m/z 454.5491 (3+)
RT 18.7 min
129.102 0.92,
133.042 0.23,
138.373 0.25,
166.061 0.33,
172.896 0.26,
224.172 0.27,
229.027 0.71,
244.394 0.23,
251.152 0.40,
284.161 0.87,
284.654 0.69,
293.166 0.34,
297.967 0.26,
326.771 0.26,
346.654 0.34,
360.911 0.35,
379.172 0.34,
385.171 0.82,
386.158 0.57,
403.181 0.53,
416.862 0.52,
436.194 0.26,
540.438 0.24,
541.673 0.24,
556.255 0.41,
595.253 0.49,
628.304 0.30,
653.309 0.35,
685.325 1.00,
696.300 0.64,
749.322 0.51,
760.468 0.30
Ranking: {"QHHPLGPTDM(ox)GR": "good, 90%"}
Monoisotopic mass: 1360.6306 Da | Precursor mass error: -3.8 ppm | Intensity explained: 37% | From protein: Centrosomal protein of 170 kDa protein B (CEP170B, Q9Y4F5) | Organism: Homo sapiens
Fragment ions: y6++ 346.654 | y3 379.172 | b3-H2O 385.171 | b3-NH3 386.158 | b3 403.181 | y5 595.253 | y6-CH4SO 628.304 | b6-NH3 653.309 | y7-CH4SO 685.325 | y7 749.322

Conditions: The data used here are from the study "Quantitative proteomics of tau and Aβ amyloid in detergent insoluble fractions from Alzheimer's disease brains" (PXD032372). Sample: Homo sapiens. Conditions of this sample: material: frontal cortex; clinical group: Alzheimer's disease. Digestion protease: trypsin. Mass spectrometer: Orbitrap Eclipse. Fragmentation method: HCD.